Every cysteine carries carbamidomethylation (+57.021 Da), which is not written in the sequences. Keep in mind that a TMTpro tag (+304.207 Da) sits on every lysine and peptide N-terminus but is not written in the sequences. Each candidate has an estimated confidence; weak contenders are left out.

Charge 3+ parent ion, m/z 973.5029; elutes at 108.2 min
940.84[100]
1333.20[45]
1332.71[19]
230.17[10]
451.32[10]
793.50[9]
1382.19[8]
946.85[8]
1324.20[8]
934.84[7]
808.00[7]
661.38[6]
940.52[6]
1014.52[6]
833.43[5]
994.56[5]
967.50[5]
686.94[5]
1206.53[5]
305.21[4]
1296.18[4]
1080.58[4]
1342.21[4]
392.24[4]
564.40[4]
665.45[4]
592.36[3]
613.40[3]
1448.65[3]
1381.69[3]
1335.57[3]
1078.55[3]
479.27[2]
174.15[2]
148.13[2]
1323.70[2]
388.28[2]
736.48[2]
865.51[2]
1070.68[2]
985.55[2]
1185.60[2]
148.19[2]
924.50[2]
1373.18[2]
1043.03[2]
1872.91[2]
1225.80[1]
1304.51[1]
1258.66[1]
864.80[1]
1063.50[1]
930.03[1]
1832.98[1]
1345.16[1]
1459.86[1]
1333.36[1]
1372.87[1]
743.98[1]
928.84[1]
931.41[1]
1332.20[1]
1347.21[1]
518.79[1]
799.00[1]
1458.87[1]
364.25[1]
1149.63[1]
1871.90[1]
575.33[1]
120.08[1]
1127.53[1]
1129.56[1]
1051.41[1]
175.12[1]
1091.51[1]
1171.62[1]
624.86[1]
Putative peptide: SSLS[Phospho]GDEEDELFKGATLK
Probability: 99%
Mods: phosphorylation on S4 | Elemental formula: C106[13C]21H208N23[15N]6O45P | Calculated monoisotopic mass: 2917.5143 Da | Precursor error: -9.4 ppm | Backbone bonds with an ion: 15 of 17 | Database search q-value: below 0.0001 | Precursor neutral mass: 2917.487 Da
Identified fragments:
- 451.32: y1
- 564.40: y2
- 665.45: y3
- 736.48: y4
- 793.50: y5
- 1225.80: y6
- 613.40: y6 2+
- 1372.87: y7
- 686.94: y7 2+
- 808.00: y9 2+
- 865.51: y10 2+
- 930.03: y11 2+
- 994.56: y12 2+
- 1080.58: y14 2+
- 392.24: b1
- 479.27: b2
- 592.36: b3
- 931.41: b6
- 1304.51: b9
- 1063.50: b13 2+
- 1127.53: b15 2+
- 799.00: y9-H2O 2+
- 985.55: y12-H2O 2+
- 1171.62: y16-H3PO4 2+
- 661.38: b4-H3PO4
- 833.43: b6-H3PO4
- 1091.51: b8-H3PO4
- 1206.53: b9-H3PO4
- 1335.57: b10-H3PO4
- 1448.65: b11-H3PO4
- 1014.52: b13-H3PO4 2+
- 1043.03: b14-H3PO4 2+
- 1078.55: b15-H3PO4 2+
- 364.25: a1
- 940.84: p-H3PO4 3+
- 967.50: p-H2O 3+
- 120.08: immonium F
- 305.21: tag ion

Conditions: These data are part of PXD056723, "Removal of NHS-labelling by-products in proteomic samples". Species listed for the study: Homo sapiens and Bos taurus. Sample conditions: strain: Expi293; material: cell line tryptic peptides; treatment: pooled quench conditions; extract: phosphopeptide enriched (Zr IMAC); pooled channels: Tris, hydroxylamine, methylamine quench. Cleaved with trypsin. Acquisition: HCD on Orbitrap Ascend.